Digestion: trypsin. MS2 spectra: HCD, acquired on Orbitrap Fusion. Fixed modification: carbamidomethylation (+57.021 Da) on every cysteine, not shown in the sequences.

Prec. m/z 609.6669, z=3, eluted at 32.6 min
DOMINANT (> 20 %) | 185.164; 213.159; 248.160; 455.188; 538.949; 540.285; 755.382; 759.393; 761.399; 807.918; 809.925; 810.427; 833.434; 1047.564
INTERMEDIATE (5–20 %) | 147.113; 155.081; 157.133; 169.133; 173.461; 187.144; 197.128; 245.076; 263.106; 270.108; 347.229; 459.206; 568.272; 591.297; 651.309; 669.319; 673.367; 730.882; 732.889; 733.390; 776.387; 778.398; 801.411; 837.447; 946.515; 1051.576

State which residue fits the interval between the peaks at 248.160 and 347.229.
Taking the difference yields 99.069, in agreement with valine (V), residue mass 99.068.

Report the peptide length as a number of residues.
A total of 17 residues.

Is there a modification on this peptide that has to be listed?
No modifications to list.

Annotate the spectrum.
y1+ 147.113, PG internal 155.081, VP-CO internal 169.133, a2+ 185.164, VP internal 197.128, b2+ 213.159, ED internal 245.076, y2+ 248.160, PGD internal 270.108, y3+ 347.229, PGDGQ internal 455.188, y15+++ 538.949, PGDGQI internal 568.272, y5+ 591.297, y12++ 673.367, y13++ 730.882, y14++ 759.393, y15++ 807.918, y7+ 833.434, y8+ 946.515, y9+ 1047.564

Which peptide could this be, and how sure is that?
LVPGDGQITINKEDVTK 0.99